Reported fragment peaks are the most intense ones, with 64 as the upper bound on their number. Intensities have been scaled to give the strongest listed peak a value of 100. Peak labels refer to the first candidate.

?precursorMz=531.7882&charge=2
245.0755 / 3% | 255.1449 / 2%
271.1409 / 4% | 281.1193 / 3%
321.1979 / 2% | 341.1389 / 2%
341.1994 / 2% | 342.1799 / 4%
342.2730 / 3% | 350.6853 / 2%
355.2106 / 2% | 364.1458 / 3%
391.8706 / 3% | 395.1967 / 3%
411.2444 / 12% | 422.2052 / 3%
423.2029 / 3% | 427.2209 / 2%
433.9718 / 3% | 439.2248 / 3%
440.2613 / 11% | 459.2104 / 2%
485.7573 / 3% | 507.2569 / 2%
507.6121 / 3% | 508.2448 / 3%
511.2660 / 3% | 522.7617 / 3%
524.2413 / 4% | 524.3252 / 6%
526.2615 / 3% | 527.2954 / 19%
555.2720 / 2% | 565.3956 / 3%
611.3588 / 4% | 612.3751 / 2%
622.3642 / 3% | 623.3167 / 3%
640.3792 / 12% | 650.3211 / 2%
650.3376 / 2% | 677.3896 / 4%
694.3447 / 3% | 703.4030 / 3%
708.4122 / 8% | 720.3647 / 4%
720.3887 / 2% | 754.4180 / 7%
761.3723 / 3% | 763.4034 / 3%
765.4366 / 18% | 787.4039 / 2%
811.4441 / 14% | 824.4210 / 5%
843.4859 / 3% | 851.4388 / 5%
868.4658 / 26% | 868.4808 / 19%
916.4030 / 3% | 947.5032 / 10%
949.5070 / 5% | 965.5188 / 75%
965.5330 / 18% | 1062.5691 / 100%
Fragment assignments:
y2-NH3	255.1449
internal GGNL	342.1799
b5	423.2029
y4	440.2613
internal PGGNLS	526.2615
y5	527.2954
y6-H2O	622.3642
b7	623.3167
y6	640.3792
b8	720.3647
y7	754.4180
y8	811.4441
y9-NH3	851.4388
y9	868.4658
y10-H2O	947.5032
y10	965.5188
p	1062.5691
ID: PPGGNLSPAPR
Posterior probability: 99%
Modified residues: none
Molecular formula: C46H75N15O14
Calculated monoisotopic mass: 1061.5618 Da
Error: +0.1 ppm
Explained intensity: 60%
From protein: Protein PRRC2A (Prrc2a, Q7TSC1)
Position in protein: 996-1006
Organism: Mus musculus
Precursor neutral mass: 1061.562 Da

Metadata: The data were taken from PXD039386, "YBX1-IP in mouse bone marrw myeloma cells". Sample species: Mus musculus. Recorded for this sample: material: bone marrow myeloma cells; treatment: immunoprecipitation with anti-YBX1 antibody; extract: YBX1 immunoprecipitate, in-gel trypsin digest. The proteins had been digested by trypsin. MS instrument: Q Exactive HF | fragmentation: CID.